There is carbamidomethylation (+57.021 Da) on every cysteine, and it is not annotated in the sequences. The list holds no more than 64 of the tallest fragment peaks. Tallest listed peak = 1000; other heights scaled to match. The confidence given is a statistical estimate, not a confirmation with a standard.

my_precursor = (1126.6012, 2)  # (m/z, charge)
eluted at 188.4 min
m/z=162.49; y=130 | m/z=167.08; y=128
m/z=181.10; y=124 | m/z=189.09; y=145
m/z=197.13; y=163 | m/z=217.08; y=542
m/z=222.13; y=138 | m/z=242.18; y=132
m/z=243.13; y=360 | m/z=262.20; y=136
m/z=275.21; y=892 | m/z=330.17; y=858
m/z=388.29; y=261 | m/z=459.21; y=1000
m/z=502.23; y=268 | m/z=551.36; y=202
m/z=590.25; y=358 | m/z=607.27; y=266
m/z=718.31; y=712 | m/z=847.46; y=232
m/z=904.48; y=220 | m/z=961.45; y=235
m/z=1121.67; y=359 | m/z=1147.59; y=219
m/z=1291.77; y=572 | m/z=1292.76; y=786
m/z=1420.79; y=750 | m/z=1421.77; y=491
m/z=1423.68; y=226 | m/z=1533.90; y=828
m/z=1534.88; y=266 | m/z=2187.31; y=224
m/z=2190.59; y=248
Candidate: TDLEMQIEGLKEELAYLKK with an M+1 precursor
P(correct): 90%
Bonds covered: 11 of 18 | Protein: Keratin, type I cytoskeletal 19 (KRT19, P08727)
Labelled peaks: a2 (189.09), b2 (217.08), internal LK (242.18), internal LE (243.13), y2 (275.21), b3 (330.17), y3 (388.29), b4 (459.21), internal LEMQ (502.23), y4 (551.36), b5 (590.25), b6 (718.31), y9 (1121.67), y11 (1291.77), y12 (1420.79), y13 (1533.90)

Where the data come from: Species sampled: Homo sapiens. Digestion was done with trypsin. Fragmentation type: HCD.